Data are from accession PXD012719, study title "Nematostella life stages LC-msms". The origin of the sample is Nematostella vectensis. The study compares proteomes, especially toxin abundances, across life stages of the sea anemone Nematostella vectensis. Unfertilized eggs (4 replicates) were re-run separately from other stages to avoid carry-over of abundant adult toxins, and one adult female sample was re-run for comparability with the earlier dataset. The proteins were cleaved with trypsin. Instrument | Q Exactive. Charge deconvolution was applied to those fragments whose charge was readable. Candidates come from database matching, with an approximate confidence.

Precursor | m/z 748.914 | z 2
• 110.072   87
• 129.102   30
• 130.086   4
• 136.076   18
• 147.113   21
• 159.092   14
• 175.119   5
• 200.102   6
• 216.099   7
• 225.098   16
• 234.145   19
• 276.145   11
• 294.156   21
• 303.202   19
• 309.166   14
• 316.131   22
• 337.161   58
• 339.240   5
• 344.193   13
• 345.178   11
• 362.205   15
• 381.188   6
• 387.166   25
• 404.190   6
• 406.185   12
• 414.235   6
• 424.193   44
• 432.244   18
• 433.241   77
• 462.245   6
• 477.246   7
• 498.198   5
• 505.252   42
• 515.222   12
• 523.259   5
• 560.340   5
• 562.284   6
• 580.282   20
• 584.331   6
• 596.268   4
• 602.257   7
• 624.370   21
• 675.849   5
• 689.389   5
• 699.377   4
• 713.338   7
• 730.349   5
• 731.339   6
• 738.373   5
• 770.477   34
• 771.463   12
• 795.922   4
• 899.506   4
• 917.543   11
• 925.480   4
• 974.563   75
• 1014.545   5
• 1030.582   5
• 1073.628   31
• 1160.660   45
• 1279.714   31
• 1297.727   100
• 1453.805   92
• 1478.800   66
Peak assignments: 1297.73 [y12], 110.07 [imm(H)], 974.56 [y9], 337.16 [b3], 1160.66 [y11], 424.19 [b4], 505.25 [b5-H2O], 770.48 [y7], 1279.71 [y12-H2O], 1073.63 [y10], 129.10 [y1-H2O], 147.11 [y1], 624.37 [int PLKEGV], 580.28 [b6], 303.20 [y3], 432.24 [y4], 225.10 [int HS], 309.17 [a3], 406.19 [b4-H2O], 917.54 [y8], 200.10 [b2], 414.24 [y4-H2O], 381.19 [int HSVG], 560.34 [y5], 339.24 [int PLK], 523.26 [b5], 130.09 [y1-NH3]
Candidates, best first:
  (+43.01)-GVHSVGFPLKEGVK (confidence 90%)
Mods: carbamylation on the N-terminus
Chemical formula: C68H109N19O19
Theoretical neutral mass: 1495.8147 Da
Share of listed intensity explained: 58%
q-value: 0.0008
Protein match: phosphoenolpyruvate carboxykinase (GTP) (NEMVEDRAFT_v1g166166, A7S416)
Protein positions: 184-197
Organism: Nematostella vectensis
Observed mass: 1495.813 Da